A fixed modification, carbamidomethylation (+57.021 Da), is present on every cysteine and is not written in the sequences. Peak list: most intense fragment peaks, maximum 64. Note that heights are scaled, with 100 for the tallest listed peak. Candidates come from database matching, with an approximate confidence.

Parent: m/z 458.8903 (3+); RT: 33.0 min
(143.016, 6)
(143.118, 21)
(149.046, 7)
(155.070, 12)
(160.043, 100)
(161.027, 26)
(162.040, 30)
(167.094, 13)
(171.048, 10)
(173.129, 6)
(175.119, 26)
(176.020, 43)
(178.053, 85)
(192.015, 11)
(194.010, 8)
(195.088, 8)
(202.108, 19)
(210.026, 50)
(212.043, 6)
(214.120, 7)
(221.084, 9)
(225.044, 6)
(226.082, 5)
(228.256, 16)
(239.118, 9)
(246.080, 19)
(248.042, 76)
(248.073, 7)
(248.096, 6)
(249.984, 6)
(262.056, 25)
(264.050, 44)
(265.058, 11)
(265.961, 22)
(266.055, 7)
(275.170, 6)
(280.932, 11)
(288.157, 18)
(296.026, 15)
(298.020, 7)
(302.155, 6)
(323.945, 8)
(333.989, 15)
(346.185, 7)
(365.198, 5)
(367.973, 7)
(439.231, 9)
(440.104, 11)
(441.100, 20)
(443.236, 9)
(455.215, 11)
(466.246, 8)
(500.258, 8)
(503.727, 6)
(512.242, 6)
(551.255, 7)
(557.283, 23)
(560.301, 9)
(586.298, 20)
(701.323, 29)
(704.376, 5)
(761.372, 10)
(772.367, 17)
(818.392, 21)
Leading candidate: THLNHADFTYR - fairly high
Chemical formula: C61H87N19O18; Precursor mass error: +1.0 ppm; Share of listed intensity explained: 13%; Bond coverage: 8 of 10; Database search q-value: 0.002; Measured neutral mass: 1373.649 Da; Peptide ends: one end was not made by the enzyme; Order not shown by the fragments: T1-H2, T9-Y10
Annotation:
(143.016, 6) "n/a"
(143.118, 21) "n/a"
(149.046, 7) "n/a"
(155.070, 12) "n/a"
(160.043, 100) "n/a"
(161.027, 26) "n/a"
(162.040, 30) "n/a"
(167.094, 13) "n/a"
(171.048, 10) "n/a"
(173.129, 6) "n/a"
(175.119, 26) "y1"
(176.020, 43) "n/a"
(178.053, 85) "n/a"
(192.015, 11) "n/a"
(194.010, 8) "n/a"
(195.088, 8) "n/a"
(202.108, 19) "n/a"
(210.026, 50) "n/a"
(212.043, 6) "n/a"
(214.120, 7) "n/a"
(221.084, 9) "n/a"
(225.044, 6) "n/a"
(226.082, 5) "n/a"
(228.256, 16) "n/a"
(239.118, 9) "b2"
(246.080, 19) "n/a"
(248.042, 76) "n/a"
(248.073, 7) "n/a"
(248.096, 6) "n/a"
(249.984, 6) "n/a"
(262.056, 25) "n/a"
(264.050, 44) "n/a"
(265.058, 11) "n/a"
(265.961, 22) "n/a"
(266.055, 7) "n/a"
(275.170, 6) "n/a"
(280.932, 11) "n/a"
(288.157, 18) "n/a"
(296.026, 15) "n/a"
(298.020, 7) "n/a"
(302.155, 6) "b5(2+)"
(323.945, 8) "n/a"
(333.989, 15) "n/a"
(346.185, 7) "n/a"
(365.198, 5) "n/a"
(367.973, 7) "n/a"
(439.231, 9) "y3"
(440.104, 11) "n/a"
(441.100, 20) "n/a"
(443.236, 9) "n/a"
(455.215, 11) "y7(2+)"
(466.246, 8) "b4"
(500.258, 8) "n/a"
(503.727, 6) "y8-NH3(2+)"
(512.242, 6) "y8(2+)"
(551.255, 7) "n/a"
(557.283, 23) "n/a"
(560.301, 9) "n/a"
(586.298, 20) "y4"
(701.323, 29) "y5"
(704.376, 5) "n/a"
(761.372, 10) "n/a"
(772.367, 17) "y6"
(818.392, 21) "n/a"

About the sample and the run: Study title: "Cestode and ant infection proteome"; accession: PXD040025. Species of origin: Temnothorax nylanderi. Proteolysis was carried out with trypsin. The measurements used Q Exactive HF as the mass spectrometer and HCD for fragmentation.